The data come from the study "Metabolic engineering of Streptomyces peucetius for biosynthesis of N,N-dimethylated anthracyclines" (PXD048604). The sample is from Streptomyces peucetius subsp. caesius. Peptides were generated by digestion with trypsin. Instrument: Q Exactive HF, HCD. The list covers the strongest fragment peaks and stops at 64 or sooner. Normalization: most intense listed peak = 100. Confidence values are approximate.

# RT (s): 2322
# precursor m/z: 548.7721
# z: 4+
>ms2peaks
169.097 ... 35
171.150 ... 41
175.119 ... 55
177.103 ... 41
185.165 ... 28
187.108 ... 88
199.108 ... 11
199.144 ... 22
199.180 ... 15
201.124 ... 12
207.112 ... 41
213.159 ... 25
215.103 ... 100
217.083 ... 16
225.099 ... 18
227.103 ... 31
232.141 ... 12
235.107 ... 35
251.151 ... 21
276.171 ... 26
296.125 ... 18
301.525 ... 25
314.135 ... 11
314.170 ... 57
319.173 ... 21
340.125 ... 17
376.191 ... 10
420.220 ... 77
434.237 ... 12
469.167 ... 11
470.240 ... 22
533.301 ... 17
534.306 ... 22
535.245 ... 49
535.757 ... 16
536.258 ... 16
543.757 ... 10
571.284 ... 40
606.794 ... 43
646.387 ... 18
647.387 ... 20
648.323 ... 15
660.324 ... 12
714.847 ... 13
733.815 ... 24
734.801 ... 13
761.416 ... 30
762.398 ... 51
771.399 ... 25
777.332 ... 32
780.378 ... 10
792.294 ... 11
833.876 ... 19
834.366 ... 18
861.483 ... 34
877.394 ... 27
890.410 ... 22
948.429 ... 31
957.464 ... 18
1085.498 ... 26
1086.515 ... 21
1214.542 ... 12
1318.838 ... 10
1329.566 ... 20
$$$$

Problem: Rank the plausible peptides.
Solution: VDVVLLSHDEHADNLDTSGR
Posterior probability: 99%
Alternatives: none found

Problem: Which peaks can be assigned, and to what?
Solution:
VV-CO internal 171.15
y1 175.12
VL-CO internal 185.17
a2 187.11
VV internal 199.14
LS internal 201.12
VL internal 213.16
b2 215.10
DT internal 217.08
SH internal 225.10
y2 232.14
b3 314.17
y3 319.17
SHD internal 340.13
y4 420.22
SHDE internal 469.17
y5 535.25
y6 648.32
y13 2+ 733.82
y14 2+ 777.33
y15 2+ 833.88
y8 877.39
y16 2+ 890.41
y9 948.43
y10 1085.50
y11 1214.54
y12 1329.57

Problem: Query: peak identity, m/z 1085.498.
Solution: m/z 1085.498: y10, the last 10 residues (HADNLDTSGR), charge 1+.

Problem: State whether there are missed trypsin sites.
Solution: Count: 0.

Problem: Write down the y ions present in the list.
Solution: y1, y2, y3, y4, y5, y6, y8, y9, y10, y11, y12, y13, y14, y15 and y16.

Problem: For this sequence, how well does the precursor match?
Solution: Calculation gives m/z 548.7699, hence an error of +4.0 ppm.